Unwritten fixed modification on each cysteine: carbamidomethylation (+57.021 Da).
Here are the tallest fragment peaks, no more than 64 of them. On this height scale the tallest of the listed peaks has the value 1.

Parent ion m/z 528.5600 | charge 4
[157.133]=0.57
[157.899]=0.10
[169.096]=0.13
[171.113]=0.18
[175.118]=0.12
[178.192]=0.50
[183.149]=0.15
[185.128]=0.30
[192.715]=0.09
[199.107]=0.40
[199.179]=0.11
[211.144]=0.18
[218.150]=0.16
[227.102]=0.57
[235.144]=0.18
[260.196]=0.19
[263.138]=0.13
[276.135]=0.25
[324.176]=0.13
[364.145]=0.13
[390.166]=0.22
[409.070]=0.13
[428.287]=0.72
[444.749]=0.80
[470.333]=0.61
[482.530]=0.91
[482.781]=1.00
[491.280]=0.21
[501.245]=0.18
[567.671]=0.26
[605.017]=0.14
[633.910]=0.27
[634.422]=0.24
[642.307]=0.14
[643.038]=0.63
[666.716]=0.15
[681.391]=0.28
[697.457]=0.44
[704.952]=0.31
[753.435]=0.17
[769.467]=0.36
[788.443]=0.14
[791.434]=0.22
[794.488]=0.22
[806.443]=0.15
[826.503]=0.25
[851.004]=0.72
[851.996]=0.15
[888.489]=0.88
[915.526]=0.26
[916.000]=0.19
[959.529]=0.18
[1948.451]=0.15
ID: LAPEYEAAATRLKGIVPLAK - 99%
Calculated monoisotopic mass: 2110.2150 Da; Error: -2.0 ppm; Cleavages seen: 10 of 19; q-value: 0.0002
Peak labels:
157.133: a(2)
185.128: b(2)
218.150: y(2)
390.166: PEY internal
428.287: y(4)
482.530: y(18) 4+
482.781: y(18) 4+ M+1
567.671: y(16) 3+
633.910: y(12) 2+
643.038: y(18) 3+
666.716: y(19) 3+
697.457: y(7)
704.952: y(14) 2+
769.467: y(15) 2+
851.004: y(16) 2+
915.526: y(17) 2+

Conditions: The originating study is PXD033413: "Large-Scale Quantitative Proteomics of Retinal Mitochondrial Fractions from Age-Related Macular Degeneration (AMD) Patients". organism=Homo sapiens. The sample: material: retinal pigment epithelium, organelle-enriched fraction; clinical group: no AMD (Minnesota Grading System stage 1). Digestion of the proteins employed trypsin. Spectra were acquired on Orbitrap Fusion Lumos.